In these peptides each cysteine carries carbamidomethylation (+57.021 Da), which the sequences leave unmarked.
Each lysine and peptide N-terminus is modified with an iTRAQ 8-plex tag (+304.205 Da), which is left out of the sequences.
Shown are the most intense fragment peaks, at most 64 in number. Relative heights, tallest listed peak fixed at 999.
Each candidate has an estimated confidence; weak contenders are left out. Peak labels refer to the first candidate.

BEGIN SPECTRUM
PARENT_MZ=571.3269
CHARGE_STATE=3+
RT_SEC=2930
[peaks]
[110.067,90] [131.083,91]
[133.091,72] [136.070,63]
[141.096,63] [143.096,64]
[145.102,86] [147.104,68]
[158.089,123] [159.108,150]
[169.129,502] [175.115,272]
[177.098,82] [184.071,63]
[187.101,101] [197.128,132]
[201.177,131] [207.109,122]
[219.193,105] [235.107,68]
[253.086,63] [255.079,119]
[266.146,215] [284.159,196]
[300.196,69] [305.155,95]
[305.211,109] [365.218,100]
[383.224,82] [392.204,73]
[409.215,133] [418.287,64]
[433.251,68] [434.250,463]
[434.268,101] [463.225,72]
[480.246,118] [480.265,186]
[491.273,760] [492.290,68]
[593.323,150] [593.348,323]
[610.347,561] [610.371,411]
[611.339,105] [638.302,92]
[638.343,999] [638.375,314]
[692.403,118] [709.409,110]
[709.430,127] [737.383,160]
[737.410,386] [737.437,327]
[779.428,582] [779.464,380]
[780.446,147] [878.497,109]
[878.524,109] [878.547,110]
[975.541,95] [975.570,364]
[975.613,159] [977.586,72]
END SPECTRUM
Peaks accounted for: 175.115 (y1 +R), 409.215 (y3 +SF), 480.265 (y4 +A), 593.348 (y5 +I), 692.403 (y6 +V), 779.428 (y7 +S), 878.497 (y8 +V), 975.570 (y9 +P), 611.339 (y11²⁺ +FV), 434.250 (b1 +E), 491.273 (b2 +G), 638.343 (b3 +F), 737.410 (b4 +V), 158.089 (y1-NH3), 305.155 (y2-NH3), 463.225 (y4-NH3), 610.347 (a3), 709.409 (a4), 197.128 (internal-VP), 207.109 (internal-SF-CO), 235.107 (internal-SF), 266.146 (internal-PVS-H2O), 284.159 (internal-PVS), 383.224 (internal-VPVS), 305.211 (tag ion)
Peptide: EGFVPVSVIASFR
Posterior probability: 0.99
Chemical formula: C73[13C]7H126N19[15N]O21
Theoretical neutral mass: 1710.9612 Da
Precursor mass error: -1.3 ppm
Matched intensity: 56%
Bond coverage: 11 of 12
Observed mass: 1710.959 Da
Residues the ladder does not order: S11-F12

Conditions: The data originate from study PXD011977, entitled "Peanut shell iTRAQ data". This one is from Arachis hypogaea. Conditions of this sample: run type: fraction series; material: shell; extract: high-pH reversed-phase peptide fraction; itraq channels: mixed treatment conditions. The digestion used trypsin. MS used: TripleTOF 5600.